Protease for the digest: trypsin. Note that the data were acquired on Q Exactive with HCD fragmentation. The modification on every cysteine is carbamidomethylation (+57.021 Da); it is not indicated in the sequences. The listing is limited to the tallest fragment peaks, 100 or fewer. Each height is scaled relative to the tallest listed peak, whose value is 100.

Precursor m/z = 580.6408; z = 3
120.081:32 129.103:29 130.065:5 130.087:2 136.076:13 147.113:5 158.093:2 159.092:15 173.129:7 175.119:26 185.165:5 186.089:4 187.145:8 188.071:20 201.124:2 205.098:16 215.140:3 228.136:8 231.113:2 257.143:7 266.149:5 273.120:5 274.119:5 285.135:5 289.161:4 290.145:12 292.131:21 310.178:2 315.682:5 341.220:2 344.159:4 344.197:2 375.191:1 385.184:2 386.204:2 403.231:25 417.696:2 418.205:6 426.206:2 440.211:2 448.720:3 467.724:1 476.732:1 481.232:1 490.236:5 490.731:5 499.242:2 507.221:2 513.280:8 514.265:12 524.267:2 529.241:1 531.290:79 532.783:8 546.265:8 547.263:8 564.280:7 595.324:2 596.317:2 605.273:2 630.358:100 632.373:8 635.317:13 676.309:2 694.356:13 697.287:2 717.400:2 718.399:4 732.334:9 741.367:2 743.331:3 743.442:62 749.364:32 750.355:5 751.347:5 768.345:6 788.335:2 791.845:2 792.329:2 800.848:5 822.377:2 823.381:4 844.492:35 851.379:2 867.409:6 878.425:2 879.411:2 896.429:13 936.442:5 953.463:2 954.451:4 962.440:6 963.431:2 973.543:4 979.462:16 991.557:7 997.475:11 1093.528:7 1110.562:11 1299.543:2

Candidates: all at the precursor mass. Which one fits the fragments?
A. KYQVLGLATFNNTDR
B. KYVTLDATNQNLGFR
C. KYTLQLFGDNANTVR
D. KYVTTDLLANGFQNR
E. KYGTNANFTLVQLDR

E, which is KYGTNANFTLVQLDR. Series b and y, matched ions: 4 for A, 1 for B, 1 for C, 3 for D and 18 for E.

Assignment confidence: 99%
Ions assigned: F immonium (120.08), Y immonium (136.08), y1-17 (158.09), y1 (175.12), int. NA (186.09), int. TL-28 (187.15), int. TL (215.14), int. VQ (228.14), y4-18^2 (257.14), y4^2 (266.15), y2-17 (273.12), y2 (290.15), y5^2 (315.68), int. LVQ (341.22), int. GTNA (344.16), y3-17 (386.20), y3 (403.23), b8^2 (448.72), b9-18^2 (490.24), b9-17^2 (490.73), b9^2 (499.24), y4-18 (513.28), y4-17 (514.27), y4 (531.29), b5-18 (546.27), b5 (564.28), b11-18^2 (596.32), y5 (630.36), b6 (635.32), b7-17 (732.33), y6 (743.44), b7 (749.36), y7 (844.49), b8-18 (878.43), b8 (896.43), y8-18 (973.54), b9-18 (979.46), y8 (991.56), b9 (997.48), b10-17 (1093.53), b10 (1110.56)